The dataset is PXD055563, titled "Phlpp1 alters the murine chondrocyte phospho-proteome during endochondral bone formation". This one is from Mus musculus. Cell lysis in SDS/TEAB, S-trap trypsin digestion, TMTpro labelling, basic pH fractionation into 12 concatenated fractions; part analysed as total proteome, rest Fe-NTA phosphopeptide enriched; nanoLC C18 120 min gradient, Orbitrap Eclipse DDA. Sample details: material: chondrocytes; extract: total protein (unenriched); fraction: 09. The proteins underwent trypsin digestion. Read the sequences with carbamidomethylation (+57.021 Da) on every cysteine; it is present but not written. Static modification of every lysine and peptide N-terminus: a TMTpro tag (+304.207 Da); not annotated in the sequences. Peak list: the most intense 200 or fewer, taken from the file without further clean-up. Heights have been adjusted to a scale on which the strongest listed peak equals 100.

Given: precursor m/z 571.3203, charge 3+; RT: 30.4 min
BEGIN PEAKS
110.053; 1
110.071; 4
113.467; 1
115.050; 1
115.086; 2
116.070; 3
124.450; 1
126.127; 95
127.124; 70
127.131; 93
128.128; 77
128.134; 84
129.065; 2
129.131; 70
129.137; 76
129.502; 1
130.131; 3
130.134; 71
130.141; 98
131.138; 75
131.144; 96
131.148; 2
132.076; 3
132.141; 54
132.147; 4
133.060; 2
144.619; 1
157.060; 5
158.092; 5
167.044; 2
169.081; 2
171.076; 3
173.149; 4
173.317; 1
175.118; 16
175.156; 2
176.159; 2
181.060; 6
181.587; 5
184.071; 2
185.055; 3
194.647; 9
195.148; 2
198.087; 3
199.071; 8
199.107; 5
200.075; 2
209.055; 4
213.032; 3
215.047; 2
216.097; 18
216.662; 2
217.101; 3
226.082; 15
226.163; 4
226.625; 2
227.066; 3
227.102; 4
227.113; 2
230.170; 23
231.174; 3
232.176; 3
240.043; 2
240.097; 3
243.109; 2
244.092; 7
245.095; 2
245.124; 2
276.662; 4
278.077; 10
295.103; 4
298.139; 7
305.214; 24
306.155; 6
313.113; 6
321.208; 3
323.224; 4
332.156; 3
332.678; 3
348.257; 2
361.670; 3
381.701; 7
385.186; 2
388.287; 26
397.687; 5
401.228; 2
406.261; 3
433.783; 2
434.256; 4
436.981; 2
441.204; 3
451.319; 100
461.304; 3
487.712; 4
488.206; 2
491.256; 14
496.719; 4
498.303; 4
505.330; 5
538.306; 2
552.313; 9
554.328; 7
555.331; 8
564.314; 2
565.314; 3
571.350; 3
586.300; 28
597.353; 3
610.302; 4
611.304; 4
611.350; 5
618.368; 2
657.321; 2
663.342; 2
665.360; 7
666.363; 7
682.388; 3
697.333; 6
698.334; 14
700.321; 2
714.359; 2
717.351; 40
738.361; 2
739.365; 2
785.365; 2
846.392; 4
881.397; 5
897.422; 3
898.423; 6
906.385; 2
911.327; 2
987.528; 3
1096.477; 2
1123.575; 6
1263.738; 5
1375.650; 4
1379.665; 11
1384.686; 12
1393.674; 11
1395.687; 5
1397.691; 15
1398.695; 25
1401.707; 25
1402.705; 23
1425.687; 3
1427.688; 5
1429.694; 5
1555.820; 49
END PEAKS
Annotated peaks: tag reporter (126.127), tag reporter (127.124), tag reporter (127.131), tag reporter (128.128), tag reporter (128.134), tag reporter (129.131), tag reporter (129.137), tag reporter (130.131), tag reporter (130.134), tag reporter (130.141), tag reporter (131.138), tag reporter (131.144), tag reporter (131.148), tag reporter (132.141), tag reporter (132.147), y1-NH3 (158.092), y1 (175.118), y2-NH3 (245.124), whole tag (305.214), y3-NH3 (332.156), a1 (406.261), b2^2 (433.783), b1 (434.256), y5 (491.256), b3^2 (498.303), precursor-H2O^3 (565.314), b5^2 (611.350), b7^2 (682.388), y7-NH3 (700.321), y7 (717.351), y8 (846.392)
Hits:
1) EKEPEAASSR, good, 90%
Calculated mass: 1710.9398 Da
Explained intensity: 59%
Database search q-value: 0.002
Source protein: Ubiquitin carboxyl-terminal hydrolase 39 (Usp39, Q3TIX9)
Neutral mass: 1710.939 Da
Order taken from the database: P4-E5